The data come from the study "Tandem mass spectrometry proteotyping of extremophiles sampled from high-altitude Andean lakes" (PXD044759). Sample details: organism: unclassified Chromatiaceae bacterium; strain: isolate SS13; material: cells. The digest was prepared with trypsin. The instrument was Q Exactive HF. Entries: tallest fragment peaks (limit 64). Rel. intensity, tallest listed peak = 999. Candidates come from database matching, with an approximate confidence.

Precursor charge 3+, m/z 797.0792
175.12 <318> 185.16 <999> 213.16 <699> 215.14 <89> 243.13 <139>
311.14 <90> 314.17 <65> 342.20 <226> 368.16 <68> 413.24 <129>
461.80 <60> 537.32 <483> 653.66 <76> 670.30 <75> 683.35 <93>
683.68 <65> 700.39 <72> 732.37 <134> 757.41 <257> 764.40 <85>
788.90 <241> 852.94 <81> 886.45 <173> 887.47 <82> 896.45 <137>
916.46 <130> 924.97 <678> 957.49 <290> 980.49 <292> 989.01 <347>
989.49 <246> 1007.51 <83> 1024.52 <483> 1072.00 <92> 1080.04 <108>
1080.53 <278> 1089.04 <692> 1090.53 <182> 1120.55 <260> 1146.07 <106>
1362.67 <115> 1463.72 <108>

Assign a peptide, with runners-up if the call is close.
VLEAQGSQLTNKYAEGYPHKR
Conf.: confident, 99%

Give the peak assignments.
* 175.12 = y1
* 537.32 = y4
* 700.39 = y5
* 757.41 = y6
* 886.45 = y7
* 957.49 = y8
* 1120.55 = y9
* 1362.67 = y11
* 1463.72 = y12
* 732.37 = y12++
* 852.94 = y14++
* 896.45 = y15++
* 924.97 = y16++
* 989.01 = y17++
* 1024.52 = y18++
* 1089.04 = y19++
* 213.16 = b2
* 342.20 = b3
* 413.24 = b4
* 683.35 = y5-NH3
* 887.47 = y15-H2O++
* 916.46 = y16-NH3++
* 980.49 = y17-NH3++
* 1080.04 = y19-H2O++
* 1080.53 = y19-NH3++
* 185.16 = a2
* 215.14 = LT internal
* 243.13 = LE internal

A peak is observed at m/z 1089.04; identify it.
m/z 1089.04 is y19++: the last 19 residues (EAQGSQLTNKYAEGYPHKR), charge 2+.